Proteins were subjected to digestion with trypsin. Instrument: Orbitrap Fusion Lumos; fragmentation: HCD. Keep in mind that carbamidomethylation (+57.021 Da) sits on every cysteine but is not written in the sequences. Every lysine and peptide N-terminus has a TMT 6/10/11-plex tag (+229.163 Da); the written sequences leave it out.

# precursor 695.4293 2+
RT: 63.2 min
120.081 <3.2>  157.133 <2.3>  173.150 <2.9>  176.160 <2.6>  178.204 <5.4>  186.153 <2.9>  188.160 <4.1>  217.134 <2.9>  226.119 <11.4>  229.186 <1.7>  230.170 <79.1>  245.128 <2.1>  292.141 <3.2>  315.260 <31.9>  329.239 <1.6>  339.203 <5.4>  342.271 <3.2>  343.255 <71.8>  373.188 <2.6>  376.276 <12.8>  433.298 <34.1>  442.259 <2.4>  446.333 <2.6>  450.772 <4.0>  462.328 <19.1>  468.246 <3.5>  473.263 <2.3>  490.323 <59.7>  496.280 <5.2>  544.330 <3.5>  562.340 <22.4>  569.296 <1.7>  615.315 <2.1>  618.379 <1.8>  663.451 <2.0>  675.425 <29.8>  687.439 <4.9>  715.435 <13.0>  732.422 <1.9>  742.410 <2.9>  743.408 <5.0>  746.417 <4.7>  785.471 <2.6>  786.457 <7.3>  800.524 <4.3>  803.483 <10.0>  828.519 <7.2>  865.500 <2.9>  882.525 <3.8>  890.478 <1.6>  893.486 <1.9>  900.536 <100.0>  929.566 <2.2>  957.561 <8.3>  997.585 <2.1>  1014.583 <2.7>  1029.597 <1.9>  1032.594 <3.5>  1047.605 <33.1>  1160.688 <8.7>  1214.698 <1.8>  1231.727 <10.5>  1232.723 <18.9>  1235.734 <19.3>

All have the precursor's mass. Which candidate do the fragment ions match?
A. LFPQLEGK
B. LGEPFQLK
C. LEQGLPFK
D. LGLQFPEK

Candidate A, LFPQLEGK. Series b and y, matched ions: 14 for A, 4 for B, 4 for C and 4 for D.

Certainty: very strong, 99%
Marked peaks: 376.276 y1 +K; 433.298 y2 +G; 562.340 y3 +E; 675.425 y4 +L; 803.483 y5 +Q; 900.536 y6 +P; 450.772 y6++; 1047.605 y7 +F; 343.255 b1 +L; 490.323 b2 +F; 715.435 b4 +PQ; 828.519 b5 +L; 957.561 b6 +E; 1014.583 b7 +G; 544.330 y3-H2O; 785.471 y5-H2O; 786.457 y5-NH3; 882.525 y6-H2O; 442.259 y6-NH3++; 1029.597 y7-H2O; 315.260 a1; 462.328 a2; 687.439 a4; 800.524 a5; 929.566 a6; 217.134 internal FP-CO; 226.119 internal PQ; 245.128 internal FP; 339.203 internal PQL; 373.188 internal FPQ; 468.246 internal PQLE; 120.081 imm. F; 230.170 tag ion